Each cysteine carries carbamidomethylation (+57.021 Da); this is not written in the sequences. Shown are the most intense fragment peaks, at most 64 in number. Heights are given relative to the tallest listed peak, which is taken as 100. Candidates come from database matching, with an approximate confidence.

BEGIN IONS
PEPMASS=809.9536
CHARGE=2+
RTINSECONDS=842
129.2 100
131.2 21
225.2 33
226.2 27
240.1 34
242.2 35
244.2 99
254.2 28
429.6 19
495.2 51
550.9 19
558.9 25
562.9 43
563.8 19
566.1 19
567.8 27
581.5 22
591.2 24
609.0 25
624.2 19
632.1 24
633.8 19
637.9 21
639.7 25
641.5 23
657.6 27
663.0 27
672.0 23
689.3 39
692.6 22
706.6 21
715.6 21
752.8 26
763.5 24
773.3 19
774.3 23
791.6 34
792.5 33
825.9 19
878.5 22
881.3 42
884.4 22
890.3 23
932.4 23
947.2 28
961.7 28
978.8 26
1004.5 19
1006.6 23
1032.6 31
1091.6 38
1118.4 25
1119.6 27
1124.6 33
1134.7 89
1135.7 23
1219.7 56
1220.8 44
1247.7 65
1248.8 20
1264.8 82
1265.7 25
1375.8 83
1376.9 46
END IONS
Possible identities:
1) LQPRPPNTAGSQKPK (confidence 0.99)
Modified residues: none | Molecular formula: C70H119N23O21 | Precursor error: -1.5 ppm | Explained intensity: 30% | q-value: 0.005 | Protein's organism: Homo sapiens
Fragment matches:
y2	244.2
b13	1375.8
b12	1247.7
b4	495.2
b13 M+1	1376.9
y11++	562.9
y13++ or b6	689.3
b2	242.2
b2-NH3	225.2
y11	1124.6
b10	1032.6
b11	1119.6
y7	715.6
b12 M+1	1248.8

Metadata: The sample material stems from Homo sapiens. Conditions of this sample: run type: fraction series; strain: HCCLM3; material: cultured cells; health: hepatocellular carcinoma; medium: DMEM with 10% fetal bovine serum; extract: whole-cell lysate tryptic peptides, high-pH reversed-phase fractionated; fraction: 6. Enzyme: trypsin. Fragment spectra were generated by HCD and measured on Q Exactive HF. MS2 resolution: low (0.5 m/z tolerance).